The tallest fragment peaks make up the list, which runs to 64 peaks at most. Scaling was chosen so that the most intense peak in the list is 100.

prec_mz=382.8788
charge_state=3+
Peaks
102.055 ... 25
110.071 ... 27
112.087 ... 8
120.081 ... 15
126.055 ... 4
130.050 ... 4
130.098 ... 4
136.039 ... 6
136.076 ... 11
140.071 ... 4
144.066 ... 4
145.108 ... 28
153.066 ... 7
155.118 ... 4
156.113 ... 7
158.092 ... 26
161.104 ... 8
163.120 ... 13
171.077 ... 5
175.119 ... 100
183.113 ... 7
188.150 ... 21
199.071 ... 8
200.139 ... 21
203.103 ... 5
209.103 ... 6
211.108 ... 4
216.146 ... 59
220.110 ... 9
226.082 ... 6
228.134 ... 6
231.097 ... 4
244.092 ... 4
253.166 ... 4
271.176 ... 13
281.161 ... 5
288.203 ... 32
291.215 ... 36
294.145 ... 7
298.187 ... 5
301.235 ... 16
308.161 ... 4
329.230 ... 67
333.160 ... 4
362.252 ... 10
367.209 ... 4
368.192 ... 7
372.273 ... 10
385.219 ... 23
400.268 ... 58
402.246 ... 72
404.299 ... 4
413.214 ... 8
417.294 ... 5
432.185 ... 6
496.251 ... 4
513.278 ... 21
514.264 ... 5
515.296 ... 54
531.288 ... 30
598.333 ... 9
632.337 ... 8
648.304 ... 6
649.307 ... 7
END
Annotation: 175.119 [y1 +R]; 288.203 [y2 +L]; 402.246 [y3 +N]; 531.288 [y4 +E]; 632.337 [y5 +T]; 216.146 [b1 +[+144.1021]-A]; 329.230 [b2 +L]; 400.268 [b3 +A]; 515.296 [b4 +D]; 158.092 [y1-NH3]; 271.176 [y2-NH3]; 385.219 [y3-NH3]; 513.278 [y4-H2O]; 514.264 [y4-NH3]; 308.161 [y5-NH3^2+]; 598.333 [b5-H2O]; 188.150 [a1]; 301.235 [a2]; 372.273 [a3]; 200.139 [int(NL-CO)]; 203.103 [int(TE-CO)]; 226.082 [int(EN-H2O)]; 228.134 [int(NL)]; 231.097 [int(TE)]; 244.092 [int(EN)]; 102.055 [E immonium]; 112.087 [R-NH3 immonium]; 145.108 [whole tag]
Assignment: [+144.1021]-ALADTENLR
Estimated confidence: 99%
Mods: an iTRAQ 4-plex tag on the N-terminus
Error: -1.5 ppm
Matched intensity: 72%
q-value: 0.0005
Protein: GrpE protein homolog 1, mitochondrial (Grpel1, Q99LP6)
Order taken from the database: none

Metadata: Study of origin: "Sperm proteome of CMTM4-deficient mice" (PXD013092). Sample organism: Mus musculus. Conditions of this sample: material: sperm; itraq mix: Cmtm4 knockout and wild type. Peptides were generated by digestion with trypsin. Acquired on Q Exactive.